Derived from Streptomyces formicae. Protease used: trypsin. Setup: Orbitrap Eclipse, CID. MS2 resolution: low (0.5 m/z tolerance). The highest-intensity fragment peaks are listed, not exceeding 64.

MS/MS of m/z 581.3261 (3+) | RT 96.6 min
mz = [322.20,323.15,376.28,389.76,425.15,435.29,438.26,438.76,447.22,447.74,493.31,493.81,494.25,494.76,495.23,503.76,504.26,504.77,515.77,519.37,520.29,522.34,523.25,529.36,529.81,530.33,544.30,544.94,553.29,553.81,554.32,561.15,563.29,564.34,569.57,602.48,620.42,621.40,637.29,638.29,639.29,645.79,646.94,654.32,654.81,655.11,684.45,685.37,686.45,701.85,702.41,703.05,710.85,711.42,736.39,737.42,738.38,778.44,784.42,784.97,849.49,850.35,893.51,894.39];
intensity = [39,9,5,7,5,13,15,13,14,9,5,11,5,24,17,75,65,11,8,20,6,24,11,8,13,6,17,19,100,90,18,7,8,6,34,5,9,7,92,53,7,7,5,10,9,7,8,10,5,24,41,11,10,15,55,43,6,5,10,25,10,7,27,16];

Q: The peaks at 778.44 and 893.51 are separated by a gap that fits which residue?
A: Gap: 115.07 | Match: aspartate (D) | Residue mass: 115.03

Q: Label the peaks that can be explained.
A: 322.20 -> y2, 435.29 -> y3, 438.26 -> b6-H2O(2+), 447.22 -> b6(2+), 494.76 -> b7-H2O(2+), 503.76 -> b7(2+), 519.37 -> b2, 520.29 -> b2+i, 522.34 -> y4, 523.25 -> y4+i, 544.30 -> b8-H2O(2+), 553.29 -> b8(2+), 620.42 -> b3, 637.29 -> y5, 654.32 -> b10(2+), 710.85 -> b11(2+), 736.39 -> y6, 778.44 -> b5, 784.42 -> b12(2+), 849.49 -> y7, 893.51 -> b6, 894.39 -> b6+i

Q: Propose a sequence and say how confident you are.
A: [TMTpro]-TITGTDLVDSIFR [0.99]

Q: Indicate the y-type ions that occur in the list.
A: y2, y3, y4, y5, y6 and y7.

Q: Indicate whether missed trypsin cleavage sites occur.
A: It has none.

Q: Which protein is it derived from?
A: Regulatory protein, LuxR:Response regulator receiver (KY5_4882, A0A291QDL5), residues 134 to 146.